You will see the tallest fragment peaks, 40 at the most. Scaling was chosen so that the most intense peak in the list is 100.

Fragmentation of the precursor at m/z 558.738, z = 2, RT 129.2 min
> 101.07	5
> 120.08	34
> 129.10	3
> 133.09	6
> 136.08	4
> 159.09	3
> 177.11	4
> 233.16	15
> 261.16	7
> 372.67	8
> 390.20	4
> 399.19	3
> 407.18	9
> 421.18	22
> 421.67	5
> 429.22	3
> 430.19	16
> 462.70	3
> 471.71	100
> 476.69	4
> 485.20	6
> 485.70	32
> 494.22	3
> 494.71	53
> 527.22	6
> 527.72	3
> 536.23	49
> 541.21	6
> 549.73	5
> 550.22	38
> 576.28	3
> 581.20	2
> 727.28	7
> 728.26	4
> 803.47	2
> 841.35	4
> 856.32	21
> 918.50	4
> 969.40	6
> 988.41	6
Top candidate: FLEWLNEQ + a calcium ion in place of two protons (+37.947 Da) (site open)
Estimated confidence: uncertain, 55%
Peak labels: {"imm Q": 101.07, "imm F": 120.08, "imm W": 159.09, "a2": 233.16, "b2": 261.16, "b3": 390.20, "parent-H2O++": 549.73, "parent-NH3++": 550.22, "b4": 576.28, "int(WLNE[Cation:Ca])": 581.20, "y5": 727.28, "y6": 856.32, "y7": 969.40}

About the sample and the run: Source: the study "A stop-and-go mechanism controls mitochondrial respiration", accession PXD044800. The biological source of the sample is Saccharomyces cerevisiae. The study asks how assembly of respiratory complex IV and ATP synthase (complex V) is coordinated in yeast mitochondria, identifying the protein Mra1 as a brake on complex IV assembly. Mitochondria from wild-type and knockout yeast were analysed by complexome profiling (blue-native gel slices) and by differential label-free proteomics of triplicate mitochondrial preparations. Conditions of this sample: material: mitochondria. For digestion, trypsin was used. MS used: Orbitrap Exploris 480.